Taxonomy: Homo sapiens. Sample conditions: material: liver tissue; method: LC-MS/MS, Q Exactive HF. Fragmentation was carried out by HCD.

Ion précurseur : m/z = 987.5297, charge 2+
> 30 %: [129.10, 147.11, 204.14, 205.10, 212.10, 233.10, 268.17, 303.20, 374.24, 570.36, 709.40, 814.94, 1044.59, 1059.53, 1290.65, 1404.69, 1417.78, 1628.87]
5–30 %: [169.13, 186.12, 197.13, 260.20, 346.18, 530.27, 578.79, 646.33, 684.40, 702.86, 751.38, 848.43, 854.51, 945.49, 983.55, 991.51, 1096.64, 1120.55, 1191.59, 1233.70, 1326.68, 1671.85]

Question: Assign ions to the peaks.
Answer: [(147.11, "y1"), (204.14, "y2"), (303.20, "y3"), (374.24, "y4"), (570.36, "y6"), (684.40, "y7"), (854.51, "y9"), (983.55, "y10"), (1096.64, "y11"), (1233.70, "y12"), (1417.78, "y14"), (709.40, "y14^2"), (1628.87, "y16"), (814.94, "y16^2"), (233.10, "b2"), (346.18, "b3"), (991.51, "b9"), (1120.55, "b10"), (1191.59, "b11"), (1290.65, "b12"), (1404.69, "b13"), (702.86, "b13^2"), (751.38, "b14^2"), (1671.85, "b16"), (129.10, "y1-H2O"), (186.12, "y2-H2O"), (205.10, "a2"), (169.13, "internal PV-CO"), (197.13, "internal PV"), (212.10, "internal PN"), (268.17, "internal PVA"), (646.33, "internal PNPSHL")]

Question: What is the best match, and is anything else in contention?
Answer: TMLPNPSHLEAVNPVAVGK
Match confidence: 99%

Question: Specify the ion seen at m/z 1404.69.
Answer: m/z: 1404.69 | Ion: b13 | Description: the first 13 residues (TMLPNPSHLEAVN), charge 1+